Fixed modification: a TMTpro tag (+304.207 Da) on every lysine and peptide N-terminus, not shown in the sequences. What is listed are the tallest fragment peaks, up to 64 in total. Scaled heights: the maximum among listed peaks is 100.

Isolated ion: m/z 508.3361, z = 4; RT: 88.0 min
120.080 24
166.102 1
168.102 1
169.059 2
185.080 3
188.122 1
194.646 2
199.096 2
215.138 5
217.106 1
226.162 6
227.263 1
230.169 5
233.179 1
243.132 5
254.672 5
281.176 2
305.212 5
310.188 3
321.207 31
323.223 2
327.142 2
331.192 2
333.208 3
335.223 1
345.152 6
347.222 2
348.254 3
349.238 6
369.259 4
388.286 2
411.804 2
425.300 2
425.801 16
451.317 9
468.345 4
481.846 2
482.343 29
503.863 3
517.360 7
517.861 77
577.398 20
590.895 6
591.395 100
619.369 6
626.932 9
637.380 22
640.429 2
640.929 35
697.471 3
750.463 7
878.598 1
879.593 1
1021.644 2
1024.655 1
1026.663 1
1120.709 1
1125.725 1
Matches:
- KIIAFVLEGK | 0.99
PTMs: only the fixed ones | Calculated mass: 2029.3121 Da | Taxon: Homo sapiens | Precursor neutral mass: 2029.315 Da
Peak labels:
m/z 451.317: y1
m/z 226.162: y1(2+)
m/z 254.672: y2(2+)
m/z 637.380: y3
m/z 750.463: y4
m/z 369.259: b1(2+)
m/z 425.801: b2(2+)
m/z 482.343: b3(2+)
m/z 517.861: b4(2+)
m/z 591.395: b5(2+)
m/z 640.929: b6(2+)
m/z 697.471: b7(2+)
m/z 619.369: y3-H2O
m/z 310.188: y3-H2O(2+)
m/z 215.138: int(LE-CO)
m/z 243.132: int(LE)
m/z 120.080: imm(F)
m/z 305.212: tag ion

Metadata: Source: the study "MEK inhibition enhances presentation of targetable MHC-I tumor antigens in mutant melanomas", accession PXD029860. Sample organism: Homo sapiens. Sample conditions: strain: SK-MEL-28; material: melanoma cells. Digestion was done with trypsin. Spectra were recorded on Orbitrap Exploris 480 using HCD fragmentation.